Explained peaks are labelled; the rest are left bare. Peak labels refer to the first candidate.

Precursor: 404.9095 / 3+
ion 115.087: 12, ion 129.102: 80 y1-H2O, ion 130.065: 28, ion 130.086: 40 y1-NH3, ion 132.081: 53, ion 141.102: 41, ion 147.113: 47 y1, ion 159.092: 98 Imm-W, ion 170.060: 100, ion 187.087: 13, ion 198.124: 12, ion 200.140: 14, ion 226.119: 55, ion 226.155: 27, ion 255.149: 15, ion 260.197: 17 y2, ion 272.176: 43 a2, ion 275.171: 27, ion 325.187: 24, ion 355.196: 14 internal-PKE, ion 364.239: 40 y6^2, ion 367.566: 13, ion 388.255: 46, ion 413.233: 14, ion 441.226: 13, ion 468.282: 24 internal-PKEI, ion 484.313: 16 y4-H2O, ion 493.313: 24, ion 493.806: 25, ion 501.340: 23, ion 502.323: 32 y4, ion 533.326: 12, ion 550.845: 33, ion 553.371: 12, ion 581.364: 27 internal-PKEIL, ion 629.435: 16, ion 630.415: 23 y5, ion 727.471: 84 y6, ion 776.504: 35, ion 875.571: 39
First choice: WLWPKEILK (prob. 99%)
Chemical formula: C62H93N13O12; Error: +0.0 ppm; Share of listed intensity explained: 45%; Residues whose order the peaks leave open: W1-W3, E6-I7
Likely co-fragmented peptide: LPQVFKILGAK (3+, m/z 405.26): y3 275.171, y4 388.255, y5 501.340, y6 629.435, y7 776.504, y8 875.571

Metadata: Recorded for this sample: run type: standard. Fragmentation = HCD. These are synthetic peptides, not a digest.